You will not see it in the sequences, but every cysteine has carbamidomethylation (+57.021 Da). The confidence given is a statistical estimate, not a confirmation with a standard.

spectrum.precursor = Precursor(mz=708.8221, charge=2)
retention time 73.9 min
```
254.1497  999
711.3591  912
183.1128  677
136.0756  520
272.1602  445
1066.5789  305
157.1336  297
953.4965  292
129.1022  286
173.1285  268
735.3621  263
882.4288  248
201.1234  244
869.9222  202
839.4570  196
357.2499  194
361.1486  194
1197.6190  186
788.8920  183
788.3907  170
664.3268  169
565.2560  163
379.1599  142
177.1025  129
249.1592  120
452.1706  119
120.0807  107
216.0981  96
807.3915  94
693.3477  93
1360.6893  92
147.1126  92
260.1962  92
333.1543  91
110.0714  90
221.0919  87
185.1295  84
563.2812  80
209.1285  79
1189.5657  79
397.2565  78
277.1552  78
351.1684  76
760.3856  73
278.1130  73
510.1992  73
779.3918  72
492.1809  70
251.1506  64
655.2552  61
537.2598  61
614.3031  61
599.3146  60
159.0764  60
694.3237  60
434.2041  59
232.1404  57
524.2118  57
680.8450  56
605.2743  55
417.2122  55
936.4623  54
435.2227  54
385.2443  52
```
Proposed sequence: GFDNTFATTTEGR, 0.90
Modifications: none | Chemical formula: C60H89N17O23 | Theoretical neutral mass: 1415.6317 Da | Precursor error: -1.5 ppm | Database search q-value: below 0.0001 | Precursor neutral mass: 1415.630 Da | Residues the ladder does not order: G1-T5, T9-E11, G12-R13
Ions assigned:
| m/z | ion |
|---|---|
| 735.3621 | y7 |
| 882.4288 | y8 |
| 664.3268 | y6 |
| 177.1025 | a2 |
| 120.0807 | immonium F |
| 563.2812 | y5 |
| 232.1404 | y2 |

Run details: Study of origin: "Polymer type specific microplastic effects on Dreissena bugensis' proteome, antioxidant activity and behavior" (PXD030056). Taxonomy: Dreissena rostriformis bugensis. Quagga mussels (Dreissena bugensis) were exposed for nine days to microplastic particles of polyamide, polyethylene terephthalate, polystyrene or polylactic acid, or to ground mussel shell as a natural particle control. Behaviour, antioxidant enzyme activity and the digestive gland proteome were compared between exposure groups. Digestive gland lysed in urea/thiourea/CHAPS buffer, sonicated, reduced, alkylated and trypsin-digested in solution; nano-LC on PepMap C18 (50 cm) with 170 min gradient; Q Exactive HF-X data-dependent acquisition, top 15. Experimental condition: material: digestive gland. Digestion was done with trypsin. The experiment used Q Exactive HF-X as its mass spectrometer.